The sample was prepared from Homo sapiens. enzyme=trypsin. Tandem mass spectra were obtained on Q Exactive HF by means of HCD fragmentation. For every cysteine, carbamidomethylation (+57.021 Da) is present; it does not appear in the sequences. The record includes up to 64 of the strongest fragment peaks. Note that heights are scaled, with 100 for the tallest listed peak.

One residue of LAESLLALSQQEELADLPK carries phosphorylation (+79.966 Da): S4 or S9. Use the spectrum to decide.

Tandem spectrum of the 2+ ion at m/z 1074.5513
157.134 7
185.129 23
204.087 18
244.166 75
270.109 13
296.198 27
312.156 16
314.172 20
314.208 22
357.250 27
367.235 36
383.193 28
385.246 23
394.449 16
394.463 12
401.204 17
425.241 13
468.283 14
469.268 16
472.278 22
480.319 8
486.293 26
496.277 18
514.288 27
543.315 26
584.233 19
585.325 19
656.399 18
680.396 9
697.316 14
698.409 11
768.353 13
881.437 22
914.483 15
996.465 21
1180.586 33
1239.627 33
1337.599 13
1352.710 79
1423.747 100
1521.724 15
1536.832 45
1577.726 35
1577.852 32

It is S9, and not S4, that fits b(4) at 401.204, b(5) at 514.288 and y(13) at 1521.724. The answer is S9, corresponding to LAESLLALS(ph)QQEELADLPK.

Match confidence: 99%
Explained peaks:
y(2) +PK 244.166
y(3) +L 357.250
y(4) +D 472.278
y(5) +A 543.315
y(6) +L 656.399
y(8) +EE 914.483
y(11) +S(ph)QQ 1337.599
y(13) +AL 1521.724
b(2) +LA 185.129
b(3) +E 314.172
b(4) +S 401.204
b(5) +L 514.288
b(7) +LA 698.409
y(11)-H3PO4 1239.627
y(12)-H3PO4 1352.710
y(13)-H3PO4 1423.747
y(14)-H3PO4 1536.832
b(4)-H2O 383.193
b(5)-H2O 496.277
b(7)-H2O 680.396
a(2) 157.134
a(5) 486.293
int. SLL-H2O 296.198
int. SLL 314.208
int. SLLA 385.246